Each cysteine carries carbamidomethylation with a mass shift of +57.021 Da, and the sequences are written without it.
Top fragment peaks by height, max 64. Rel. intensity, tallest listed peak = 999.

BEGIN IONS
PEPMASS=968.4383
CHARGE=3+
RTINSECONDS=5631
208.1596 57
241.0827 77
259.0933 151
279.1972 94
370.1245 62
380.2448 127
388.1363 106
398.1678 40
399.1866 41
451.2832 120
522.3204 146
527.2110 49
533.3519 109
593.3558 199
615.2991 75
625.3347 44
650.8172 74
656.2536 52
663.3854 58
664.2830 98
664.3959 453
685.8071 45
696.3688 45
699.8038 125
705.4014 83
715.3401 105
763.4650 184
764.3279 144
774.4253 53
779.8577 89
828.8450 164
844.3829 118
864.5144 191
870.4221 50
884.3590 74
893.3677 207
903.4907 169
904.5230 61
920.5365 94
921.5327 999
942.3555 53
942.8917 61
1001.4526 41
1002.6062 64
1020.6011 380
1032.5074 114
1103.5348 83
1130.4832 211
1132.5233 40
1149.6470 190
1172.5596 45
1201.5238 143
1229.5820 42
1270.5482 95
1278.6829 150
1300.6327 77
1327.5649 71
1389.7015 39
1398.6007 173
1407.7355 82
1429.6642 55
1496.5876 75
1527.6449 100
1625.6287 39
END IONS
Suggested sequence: AISVR(+6)GDS(ph)EEAS(ph)GAEEEVGTVAAAATAGK(+4) (confidence 98%)
Modifications: a heavy SILAC label on R5, phosphorylation on S8, phosphorylation on S12 and a SILAC label on K29
Bond coverage: 19 of 28
Protein: Sal-like protein 2 (SALL2, Q9Y467)
Residues: 795-823
Species: Homo sapiens
Residues the ladder does not order: A1-R5, G6-D7, S8-E9, S12-A14, G28-K29
Fragment matches:
* 921.5327 = y11
* 664.3959 = y8
* 1020.6011 = y12
* 1130.4832 = b10
* 893.3677 = b17-98^2
* 593.3558 = y7
* 864.5144 = y10
* 1149.6470 = y13
* 763.4650 = y9
* 1398.6007 = b14-98
* 828.8450 = b16-98^2
* 259.0933 = internal EE
* 1278.6829 = y14
* 522.3204 = y6
* 764.3279 = b15-98^2
* 1201.5238 = b11
* 380.2448 = y4
* 699.8038 = b14-98^2
* 451.2832 = y5
* 1032.5074 = b10-98
* 533.3519 = b5
* 388.1363 = internal EEE
* 1527.6449 = b15-98
* 664.2830 = b13-98^2
* 1270.5482 = b12-98
* 279.1972 = y3
* 1103.5348 = b11-98
* 705.4014 = b7
* 1407.7355 = y15
* 241.0827 = internal EE-18
* 1496.5876 = b14
* 1327.5649 = b13-98
* 370.1245 = internal EEE-18
* 208.1596 = y2
* 774.4253 = b8-98
* 942.3555 = b17^2
* 1001.4526 = b9
* 1625.6287 = b15

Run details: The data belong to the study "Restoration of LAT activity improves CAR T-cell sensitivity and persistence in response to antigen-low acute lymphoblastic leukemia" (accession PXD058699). Organism of origin: Homo sapiens. The sample: strain: Jurkat (CD22BBz CAR clone) co-incubated with NALM6; material: cells; time: 15 min co-incubation; extract: phosphopeptides (TiO2 and Fe-NTA enrichment); fraction: high pH fraction 11. Proteolysis: trypsin. Instrument = Q Exactive HF-X; fragmentation = HCD.